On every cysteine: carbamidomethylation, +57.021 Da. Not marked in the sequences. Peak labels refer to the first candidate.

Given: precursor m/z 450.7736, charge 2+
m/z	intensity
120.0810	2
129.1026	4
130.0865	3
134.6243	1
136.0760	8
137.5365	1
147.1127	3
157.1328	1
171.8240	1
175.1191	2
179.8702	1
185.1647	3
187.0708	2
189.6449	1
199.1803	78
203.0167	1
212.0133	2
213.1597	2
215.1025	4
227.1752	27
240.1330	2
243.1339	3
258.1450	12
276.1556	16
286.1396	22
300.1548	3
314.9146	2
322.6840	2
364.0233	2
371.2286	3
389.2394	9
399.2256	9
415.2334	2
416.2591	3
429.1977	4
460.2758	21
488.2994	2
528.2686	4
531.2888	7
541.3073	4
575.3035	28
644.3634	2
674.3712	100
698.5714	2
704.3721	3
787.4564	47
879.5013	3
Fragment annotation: 147.11 is y1, 276.16 is y2, 389.24 is y3, 460.28 is y4, 575.30 is y5, 674.37 is y6, 787.46 is y7, 227.18 is b2, 129.10 is y1-H2O, 130.09 is y1-NH3, 258.15 is y2-H2O, 371.23 is y3-H2O, 199.18 is a2, 185.16 is internal LV-CO, 187.07 is internal DA, 213.16 is internal LV, 215.10 is internal VD, 243.13 is internal LQ[Deamidated], 286.14 is internal VDA, 300.15 is internal DAL, 399.23 is internal LVDA, 429.20 is internal DALQ[Deamidated]
Proposed sequence: ILVDALQ[Deamidated]K
ID confidence: confident
Modified residues: deamidation on Q7 | Molecular formula: C41H73N9O13 | Bonds covered: 7 of 7 | Protein match: Renin receptor (ATP6AP2, O75787) | Residues: 239-246 | Organism: Homo sapiens

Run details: Organism(s): Homo sapiens. Digestion of the proteins employed trypsin. Fragmentation used: HCD.